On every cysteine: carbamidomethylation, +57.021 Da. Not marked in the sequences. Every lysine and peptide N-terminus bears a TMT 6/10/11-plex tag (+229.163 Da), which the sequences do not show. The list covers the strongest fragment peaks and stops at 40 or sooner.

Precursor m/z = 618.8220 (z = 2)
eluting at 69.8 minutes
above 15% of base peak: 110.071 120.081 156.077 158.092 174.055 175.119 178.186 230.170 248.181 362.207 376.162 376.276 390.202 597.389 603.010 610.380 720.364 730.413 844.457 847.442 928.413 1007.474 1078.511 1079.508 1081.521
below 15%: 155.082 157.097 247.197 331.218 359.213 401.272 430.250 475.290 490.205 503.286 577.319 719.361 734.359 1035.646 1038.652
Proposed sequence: CININW(+31.99)R (very likely, 90%)
Mods: dioxidation on W6
Calculated mass: 1235.6284 Da
Explained intensity: 37%
Backbone bonds with an ion: 5 of 6
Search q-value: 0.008
Source protein: Prolow-density lipoprotein receptor-related protein 1 (LRP1, Q07954)
Protein positions: 989-995
Observed mass: 1235.629 Da
Residues the ladder does not order: N3-I4
Peaks accounted for: 158.092 -> y1-NH3+ | 175.119 -> y1+ | 230.170 -> cleaved tag | 362.207 -> a1+ | 376.162 -> y2-NH3+ | 390.202 -> b1+ | 475.290 -> a2+ | 490.205 -> y3-NH3+ | 503.286 -> b2+ | 730.413 -> b4+ | 734.359 -> y5+ | 844.457 -> b5+ | 847.442 -> y6+

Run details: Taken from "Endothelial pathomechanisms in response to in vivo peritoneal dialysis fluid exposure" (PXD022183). The sample originates from Homo sapiens. The proteins underwent trypsin digestion. Data were collected with HCD fragmentation on Q Exactive.